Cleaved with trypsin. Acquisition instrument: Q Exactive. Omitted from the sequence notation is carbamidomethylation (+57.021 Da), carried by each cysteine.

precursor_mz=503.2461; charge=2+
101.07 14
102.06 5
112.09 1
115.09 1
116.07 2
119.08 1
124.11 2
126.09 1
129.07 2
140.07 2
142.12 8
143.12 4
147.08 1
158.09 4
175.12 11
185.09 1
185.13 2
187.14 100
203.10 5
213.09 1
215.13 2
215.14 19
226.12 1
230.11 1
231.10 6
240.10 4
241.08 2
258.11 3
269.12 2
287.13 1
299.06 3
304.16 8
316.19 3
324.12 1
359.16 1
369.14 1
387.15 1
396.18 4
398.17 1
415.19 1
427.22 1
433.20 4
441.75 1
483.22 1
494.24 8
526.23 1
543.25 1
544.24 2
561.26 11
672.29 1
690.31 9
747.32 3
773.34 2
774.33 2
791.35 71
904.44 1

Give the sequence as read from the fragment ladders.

The uncharged mass of the precursor at m/z 503.2461 (2+) is 1004.478 Da.

y series (read from the C-terminus; start 19.018, water plus a proton):
y1 175.12: +156.10 = R
y2 304.16: +129.04 = E
y3 433.20: +129.04 = E
y4 561.26: +128.06 = Q
y5 690.31: +129.05 = E
y6 791.35: +101.04 = T
y7 904.44: +113.09 = L/I
Interval from the last y ion to the full peptide (MH+): 101.04 = T

b series read N-terminus first; origin at a proton (1.007):
b2 215.14: +214.13 = a gap, perhaps L/I + T
b3 316.19: +101.05 = T

Assigned peptide TITEQEER, theoretical mass 1004.477 Da. These steps cannot tell L from I.

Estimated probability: 99%
Peak identities:
187.14 a2
791.35 y6
215.14 b2
101.07 Q immonium
561.26 y4
175.12 y1
690.31 y5
304.16 y2
494.24 parent-H2O 2+
231.10 internal TE
203.10 internal TE-CO
102.06 E immonium
158.09 y1-NH3
396.18 y6 2+
240.10 internal EQ-H2O
433.20 y3
258.11 internal EQ
316.19 b3
544.24 y4-NH3
773.34 y6-H2O
774.33 y6-NH3
387.15 internal EQE
112.09 R-NH3 immonium
213.09 internal TE-H2O
543.25 y4-H2O
287.13 y2-NH3
427.22 b4-H2O
230.11 internal EQ-CO
672.29 y5-H2O
359.16 internal TEQ
415.19 y3-H2O
369.14 internal EQE-H2O
904.44 y7